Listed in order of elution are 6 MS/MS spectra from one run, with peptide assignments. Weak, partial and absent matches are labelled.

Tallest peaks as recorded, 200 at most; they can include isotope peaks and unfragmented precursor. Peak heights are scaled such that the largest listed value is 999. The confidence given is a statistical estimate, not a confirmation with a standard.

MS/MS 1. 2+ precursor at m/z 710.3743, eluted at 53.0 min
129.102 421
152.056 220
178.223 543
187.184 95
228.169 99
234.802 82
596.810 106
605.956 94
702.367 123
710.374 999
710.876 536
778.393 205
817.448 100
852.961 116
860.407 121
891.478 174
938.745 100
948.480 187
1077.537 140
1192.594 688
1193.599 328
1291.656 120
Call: KVDWLTEK[GG]MR 0.99
Peak identities: [(1192.59, "y8"), (1193.60, "y8 isotope"), (778.39, "y5"), (891.48, "y6"), (1077.54, "y7"), (1291.66, "y9"), (228.17, "b2")]

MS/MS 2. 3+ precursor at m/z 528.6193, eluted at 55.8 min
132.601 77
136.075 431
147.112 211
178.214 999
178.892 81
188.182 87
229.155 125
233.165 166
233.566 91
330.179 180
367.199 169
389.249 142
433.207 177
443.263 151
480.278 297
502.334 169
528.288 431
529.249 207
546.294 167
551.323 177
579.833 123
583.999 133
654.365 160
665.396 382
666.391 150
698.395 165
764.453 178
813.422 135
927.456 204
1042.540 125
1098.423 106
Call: FLAENSASVYIK[GG]K 0.85
Peak identities: [(136.08, "imm(Y)"), (665.40, "y4"), (147.11, "y1"), (502.33, "y3"), (233.17, "a2"), (389.25, "y2")]

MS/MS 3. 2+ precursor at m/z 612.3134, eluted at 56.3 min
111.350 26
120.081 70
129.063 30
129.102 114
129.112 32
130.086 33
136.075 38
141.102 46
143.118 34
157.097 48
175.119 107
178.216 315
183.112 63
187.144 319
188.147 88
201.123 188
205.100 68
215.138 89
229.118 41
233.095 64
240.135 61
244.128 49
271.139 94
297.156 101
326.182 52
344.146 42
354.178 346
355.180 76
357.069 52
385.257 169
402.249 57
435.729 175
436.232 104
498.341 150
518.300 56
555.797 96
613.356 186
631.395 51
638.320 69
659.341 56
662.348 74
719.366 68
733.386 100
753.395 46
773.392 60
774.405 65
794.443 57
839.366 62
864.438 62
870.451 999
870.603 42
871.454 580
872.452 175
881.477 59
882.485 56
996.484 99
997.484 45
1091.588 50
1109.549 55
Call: [Gln->pyro-Glu]-QK[GG]PC[Carbamidomethyl]DLPLR 0.99
Peak identities: [(870.45, "y7"), (871.45, "y7 isotope"), (354.18, "b2"), (435.73, "y7^2+"), (872.45, "y7 2nd isotope"), (385.26, "y3"), (498.34, "y4"), (175.12, "y1"), (436.23, "y7^2+ isotope"), (355.18, "b2 isotope"), (839.37, "b6"), (773.39, "y6"), (326.18, "a2")]

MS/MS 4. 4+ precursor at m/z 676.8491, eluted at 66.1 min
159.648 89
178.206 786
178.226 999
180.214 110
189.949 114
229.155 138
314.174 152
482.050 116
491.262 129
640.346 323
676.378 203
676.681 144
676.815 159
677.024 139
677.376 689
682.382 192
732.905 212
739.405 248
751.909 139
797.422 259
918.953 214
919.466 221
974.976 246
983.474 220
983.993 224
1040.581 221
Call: ARVDPTVENEETFMNRVEVK[GG]VK 0.70 / ARVDPTVENEETFMNRVEVKVK[GG] 0.20
Positional isomers that this scan does not fully resolve.
Peak identities (top candidate): [(640.35, "b6"), (797.42, "y12^2+"), (739.41, "b7"), (974.98, "y15-17^2+"), (983.47, "y15^2+"), (918.95, "y14^2+"), (732.91, "y11^2+"), (682.38, "y10^2+"), (229.16, "y2-17")]

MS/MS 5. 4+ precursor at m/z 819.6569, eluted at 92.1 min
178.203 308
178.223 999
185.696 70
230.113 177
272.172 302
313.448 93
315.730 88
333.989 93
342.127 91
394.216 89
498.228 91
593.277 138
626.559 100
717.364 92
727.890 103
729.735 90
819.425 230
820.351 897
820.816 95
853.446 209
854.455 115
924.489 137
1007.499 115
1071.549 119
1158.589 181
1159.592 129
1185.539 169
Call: TQIQSVEPYTK[GG]QQLNNMSFAEIIMGYK 0.60
Peak identities: [(853.45, "y7"), (1158.59, "y10"), (230.11, "b2"), (924.49, "y8"), (1159.59, "y10 isotope"), (1071.55, "y9"), (854.46, "y7 isotope"), (498.23, "y4")]

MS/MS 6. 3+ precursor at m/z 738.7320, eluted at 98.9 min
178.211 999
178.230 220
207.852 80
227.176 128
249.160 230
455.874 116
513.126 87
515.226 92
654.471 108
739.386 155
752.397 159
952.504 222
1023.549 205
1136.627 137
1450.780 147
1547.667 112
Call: LYSTWIGGSILASLDTFK[GG]K 0.85
Peak identities: [(249.16, "a2"), (952.50, "y7"), (1023.55, "y8"), (752.40, "y5"), (1450.78, "y13"), (1136.63, "y9")]

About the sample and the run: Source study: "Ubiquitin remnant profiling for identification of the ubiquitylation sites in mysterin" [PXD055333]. The sample analysed here came from Homo sapiens. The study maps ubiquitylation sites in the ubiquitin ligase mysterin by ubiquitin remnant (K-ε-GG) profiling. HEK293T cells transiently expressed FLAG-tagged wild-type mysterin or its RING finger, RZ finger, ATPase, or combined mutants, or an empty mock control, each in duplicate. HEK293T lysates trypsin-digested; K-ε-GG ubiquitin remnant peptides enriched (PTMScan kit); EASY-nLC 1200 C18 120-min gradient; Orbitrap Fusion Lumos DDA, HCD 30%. Sample conditions: strain: HEK293T; material: cells; genotype: mysterin wild type overexpression; extract: K-ε-GG ubiquitin remnant peptide enrichment. Digestion of the proteins employed trypsin. Instrument = Orbitrap Fusion Lumos; fragmentation = HCD.